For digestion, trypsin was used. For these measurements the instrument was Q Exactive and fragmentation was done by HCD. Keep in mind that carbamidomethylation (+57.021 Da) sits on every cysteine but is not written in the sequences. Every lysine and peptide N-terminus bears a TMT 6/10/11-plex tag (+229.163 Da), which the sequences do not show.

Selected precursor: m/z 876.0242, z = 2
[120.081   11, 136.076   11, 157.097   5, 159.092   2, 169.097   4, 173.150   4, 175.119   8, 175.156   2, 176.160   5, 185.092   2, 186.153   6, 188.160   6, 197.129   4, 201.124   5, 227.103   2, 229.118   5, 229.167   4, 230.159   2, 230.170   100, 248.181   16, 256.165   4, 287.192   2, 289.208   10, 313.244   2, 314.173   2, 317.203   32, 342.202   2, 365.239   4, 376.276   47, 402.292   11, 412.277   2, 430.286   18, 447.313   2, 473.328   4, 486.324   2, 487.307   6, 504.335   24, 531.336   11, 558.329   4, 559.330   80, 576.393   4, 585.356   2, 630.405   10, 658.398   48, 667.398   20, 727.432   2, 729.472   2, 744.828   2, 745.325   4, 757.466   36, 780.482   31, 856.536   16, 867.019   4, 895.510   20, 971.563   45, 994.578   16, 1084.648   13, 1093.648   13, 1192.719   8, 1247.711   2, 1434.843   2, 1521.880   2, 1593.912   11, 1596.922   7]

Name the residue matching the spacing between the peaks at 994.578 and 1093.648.
The gap comes to 99.070. The residue that fits is valine (V), residue mass 99.068.

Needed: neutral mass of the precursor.
Computed: 1750.034 Da. Method: (m/z − 1.00728) × 2.

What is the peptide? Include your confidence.
SLEVVVDLYQK
Estimated confidence: 0.99

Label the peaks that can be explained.
136.08  immonium Y
201.12  EV-CO internal
229.12  EV internal
230.17  intact tag
289.21  a1
314.17  VVD internal
317.20  b1
342.20  LEV internal
376.28  y1
402.29  a2
412.28  b2-H2O
430.29  b2
486.32  y2-H2O
487.31  y2-NH3
504.34  y2
531.34  a3
559.33  b3
630.41  a4
658.40  b4
667.40  y3
729.47  a5
757.47  b5
780.48  y4
856.54  b6
867.02  prec-H2O++
895.51  y5
971.56  b7
994.58  y6
1084.65  b8
1093.65  y7
1192.72  y8
1247.71  b9
1434.84  y10